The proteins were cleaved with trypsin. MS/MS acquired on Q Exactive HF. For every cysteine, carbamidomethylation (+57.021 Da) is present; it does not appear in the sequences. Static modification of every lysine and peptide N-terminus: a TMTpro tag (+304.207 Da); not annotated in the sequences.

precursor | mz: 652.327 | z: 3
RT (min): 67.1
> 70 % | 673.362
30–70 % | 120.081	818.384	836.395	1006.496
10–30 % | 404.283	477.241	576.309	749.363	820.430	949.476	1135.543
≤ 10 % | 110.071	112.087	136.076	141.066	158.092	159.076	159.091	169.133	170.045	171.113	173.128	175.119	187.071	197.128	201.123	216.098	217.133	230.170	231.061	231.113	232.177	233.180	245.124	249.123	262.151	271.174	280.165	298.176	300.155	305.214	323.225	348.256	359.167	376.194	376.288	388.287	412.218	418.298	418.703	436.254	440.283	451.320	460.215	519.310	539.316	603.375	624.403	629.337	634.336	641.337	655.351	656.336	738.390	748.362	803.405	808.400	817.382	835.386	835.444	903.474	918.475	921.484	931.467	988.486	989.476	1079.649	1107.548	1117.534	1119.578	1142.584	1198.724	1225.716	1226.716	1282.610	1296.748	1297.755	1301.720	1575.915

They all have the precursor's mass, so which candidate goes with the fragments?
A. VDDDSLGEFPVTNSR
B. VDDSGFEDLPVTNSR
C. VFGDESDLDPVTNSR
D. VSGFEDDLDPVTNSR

Answer: A
In terms of matched b and y ions, the counts are 17 for A, 10 for B, 8 for C and 8 for D.

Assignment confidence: 0.99
Peak assignments: 175.119 = y1 +R | 262.151 = y2 +S | 376.194 = y3 +N | 477.241 = y4 +T | 576.309 = y5 +V | 673.362 = y6 +P | 820.430 = y7 +F | 1119.578 = y10 +LGE | 404.283 = b1 +V | 519.310 = b2 +D | 634.336 = b3 +D | 749.363 = b4 +D | 836.395 = b5 +S | 949.476 = b6 +L | 1006.496 = b7 +G | 1135.543 = b8 +E | 1282.610 = b9 +F | 158.092 = y1-NH3 | 245.124 = y2-NH3 | 359.167 = y3-NH3 | 460.215 = y4-NH3 | 655.351 = y6-H2O | 656.336 = y6-NH3 | 803.405 = y7-NH3 | 989.476 = y9-NH3 | 818.384 = b5-H2O | 931.467 = b6-H2O | 988.486 = b7-H2O | 1117.534 = b8-H2O | 376.288 = a1 | 808.400 = a5 | 921.484 = a6 | 1107.548 = a8 | 159.076 = int. GE-CO | 169.133 = int. PV-CO | 171.113 = int. LG | 173.128 = int. SL-CO | 187.071 = int. GE | 197.128 = int. PV | 201.123 = int. SL | 216.098 = int. TN | 231.061 = int. DD | 280.165 = int. PVT-H2O | 298.176 = int. PVT | 300.155 = int. LGE | 412.218 = int. PVTN | 112.087 = immonium R-NH3 | 120.081 = immonium F | 305.214 = intact tag